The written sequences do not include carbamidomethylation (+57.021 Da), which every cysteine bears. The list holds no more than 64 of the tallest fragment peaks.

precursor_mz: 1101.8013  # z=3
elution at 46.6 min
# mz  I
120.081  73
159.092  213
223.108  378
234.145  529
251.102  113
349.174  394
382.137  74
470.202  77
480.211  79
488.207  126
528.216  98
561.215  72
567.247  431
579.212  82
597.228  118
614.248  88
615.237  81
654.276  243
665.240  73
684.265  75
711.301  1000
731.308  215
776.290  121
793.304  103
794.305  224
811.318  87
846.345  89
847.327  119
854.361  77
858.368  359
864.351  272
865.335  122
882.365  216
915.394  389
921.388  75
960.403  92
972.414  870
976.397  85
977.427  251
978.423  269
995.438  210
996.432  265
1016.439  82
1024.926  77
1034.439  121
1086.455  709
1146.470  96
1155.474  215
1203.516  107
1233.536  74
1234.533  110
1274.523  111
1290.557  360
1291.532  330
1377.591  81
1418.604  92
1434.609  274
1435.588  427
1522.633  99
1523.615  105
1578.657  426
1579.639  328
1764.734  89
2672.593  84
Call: SYSGSNSGAAIGWGSASNAGSGSGFNGGFGSSMDSK - 99%
Monoisotopic mass: 3302.3807 Da
Precursor error: +0.4 ppm
Explained intensity: 72%
Backbone bonds with an ion: 19 of 35
Neutral mass: 3302.382 Da
Residues whose order the peaks leave open: S1-Y2, S3-A9, G12-A19, G20-S21, S35-K36
Ion assignments:
120.081 F immonium
159.092 W immonium
223.108 a2
234.145 y2
251.102 b2
349.174 y3
480.211 y4
567.247 y5
579.212 b6-17
654.276 y6
665.240 b7-18
711.301 y7
793.304 b9-18
794.305 b9-17
811.318 b9
858.368 y8
864.351 b10-18
865.335 b10-17
882.365 b10
915.394 y9
972.414 y10
977.427 b11-18
978.423 b11-17
995.438 b11
1024.926 y23-17^2
1034.439 b12-18
1086.455 y11
1146.470 y25-17^2
1233.536 y12
1234.533 y12 iso1
1290.557 y13
1377.591 y14
1434.609 y15
1522.633 b17-18
1523.615 b17-17
1578.657 y17
1764.734 b20-18

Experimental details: The material is from Homo sapiens. Fragmented by HCD.